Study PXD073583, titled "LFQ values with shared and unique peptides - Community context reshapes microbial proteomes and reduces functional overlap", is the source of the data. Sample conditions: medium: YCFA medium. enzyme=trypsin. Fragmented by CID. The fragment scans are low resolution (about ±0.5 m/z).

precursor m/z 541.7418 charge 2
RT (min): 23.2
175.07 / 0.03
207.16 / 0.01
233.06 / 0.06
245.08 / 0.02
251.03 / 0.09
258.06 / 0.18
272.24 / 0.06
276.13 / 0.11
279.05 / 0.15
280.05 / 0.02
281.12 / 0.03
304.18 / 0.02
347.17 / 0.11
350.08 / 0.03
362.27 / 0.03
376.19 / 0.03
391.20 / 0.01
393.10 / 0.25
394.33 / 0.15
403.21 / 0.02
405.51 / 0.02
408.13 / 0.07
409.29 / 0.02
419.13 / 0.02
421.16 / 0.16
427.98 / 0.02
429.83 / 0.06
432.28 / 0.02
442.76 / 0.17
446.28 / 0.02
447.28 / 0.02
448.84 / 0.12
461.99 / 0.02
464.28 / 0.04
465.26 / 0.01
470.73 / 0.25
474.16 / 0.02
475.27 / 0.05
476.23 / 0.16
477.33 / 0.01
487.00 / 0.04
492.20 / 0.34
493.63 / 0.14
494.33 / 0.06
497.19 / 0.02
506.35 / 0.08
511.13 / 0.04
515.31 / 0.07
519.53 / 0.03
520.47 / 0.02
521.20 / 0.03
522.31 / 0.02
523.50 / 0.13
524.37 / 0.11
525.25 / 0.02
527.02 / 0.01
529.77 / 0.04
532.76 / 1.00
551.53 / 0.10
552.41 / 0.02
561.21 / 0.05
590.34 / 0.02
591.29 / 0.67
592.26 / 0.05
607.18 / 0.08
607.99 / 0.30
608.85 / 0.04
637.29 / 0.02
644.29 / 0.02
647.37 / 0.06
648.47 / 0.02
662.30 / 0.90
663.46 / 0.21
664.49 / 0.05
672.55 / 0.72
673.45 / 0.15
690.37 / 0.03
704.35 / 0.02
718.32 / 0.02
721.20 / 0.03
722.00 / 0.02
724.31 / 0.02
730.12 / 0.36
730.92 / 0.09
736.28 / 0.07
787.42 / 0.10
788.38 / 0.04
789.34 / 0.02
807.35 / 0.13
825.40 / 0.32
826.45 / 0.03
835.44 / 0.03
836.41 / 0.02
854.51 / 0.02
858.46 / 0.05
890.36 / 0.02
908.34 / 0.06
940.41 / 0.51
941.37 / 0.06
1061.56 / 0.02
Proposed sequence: AADYADEATR
Conf.: 0.99
PTMs: none
Theoretical neutral mass: 1081.4676 Da
Matched intensity: 55%
Bond coverage: 9 of 9
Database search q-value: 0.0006
Fragment matches: 175.07 is y1 | 258.06 is b3 | 276.13 is y2 | 347.17 is y3 | 393.10 is a4 | 421.16 is b4 | 470.73 is y8²⁺ | 476.23 is y4 | 477.33 is y4 iso1 | 492.20 is b5 | 506.35 is y9²⁺ | 532.76 is parent-H2O²⁺ | 591.29 is y5 | 592.26 is y5 iso1 | 607.18 is b6 | 662.30 is y6 | 663.46 is y6 iso1 | 736.28 is b7 | 807.35 is b8 | 825.40 is y7 | 826.45 is y7 iso1 | 908.34 is b9 | 940.41 is y8 | 941.37 is y8 iso1